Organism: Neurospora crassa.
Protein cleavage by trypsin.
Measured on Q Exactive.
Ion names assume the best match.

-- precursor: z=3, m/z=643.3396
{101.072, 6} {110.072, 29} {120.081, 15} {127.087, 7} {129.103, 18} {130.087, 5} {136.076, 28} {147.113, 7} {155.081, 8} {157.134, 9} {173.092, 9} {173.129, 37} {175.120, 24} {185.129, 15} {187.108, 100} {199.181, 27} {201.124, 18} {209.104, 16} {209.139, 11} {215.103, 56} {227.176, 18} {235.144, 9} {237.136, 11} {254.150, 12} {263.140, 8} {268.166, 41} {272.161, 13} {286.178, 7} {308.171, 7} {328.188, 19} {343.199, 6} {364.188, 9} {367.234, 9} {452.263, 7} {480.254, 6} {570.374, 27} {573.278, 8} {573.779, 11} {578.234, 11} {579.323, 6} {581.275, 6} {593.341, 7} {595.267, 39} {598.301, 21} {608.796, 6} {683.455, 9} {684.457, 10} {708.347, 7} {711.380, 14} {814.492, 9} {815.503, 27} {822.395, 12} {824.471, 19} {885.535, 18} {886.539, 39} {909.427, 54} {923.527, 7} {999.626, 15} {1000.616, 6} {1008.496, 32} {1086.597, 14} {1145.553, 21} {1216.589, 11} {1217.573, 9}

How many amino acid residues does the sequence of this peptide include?
It contains 17 residues.

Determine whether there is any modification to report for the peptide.
Yes. Modification entry: carbamidomethylation on C16.

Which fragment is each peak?
m/z 175.120: y1
m/z 595.267: y4
m/z 708.347: y5
m/z 822.395: y6
m/z 909.427: y7
m/z 1008.496: y8
m/z 1145.553: y9
m/z 573.278: y9++
m/z 1216.589: y10
m/z 608.796: y10++
m/z 215.103: b2
m/z 328.188: b3
m/z 578.234: y4-NH3
m/z 187.108: a2
m/z 157.134: int. LA-CO
m/z 173.129: int. SI-CO
m/z 185.129: int. LA
m/z 199.181: int. IL-CO
m/z 201.124: int. SI
m/z 209.104: int. AH
m/z 209.139: int. HV-CO
m/z 227.176: int. IL
m/z 237.136: int. HV
m/z 254.150: int. LAS-H2O
m/z 272.161: int. LAS
m/z 308.171: int. AHV
m/z 343.199: int. ASIA
m/z 110.072: Imm-H
m/z 136.076: Imm-Y
m/z 573.779: y9++ isotope

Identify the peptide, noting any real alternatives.
DVILASIAHVSNLPYC[+57.0215]R (0.99)

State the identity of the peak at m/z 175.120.
What appears at m/z 175.120 is y1, namely the last residue (R), charge 1+.

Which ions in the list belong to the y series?
y1, y4, y5, y6, y7, y8, y9 and y10.

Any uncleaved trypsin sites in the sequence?
Zero missed sites.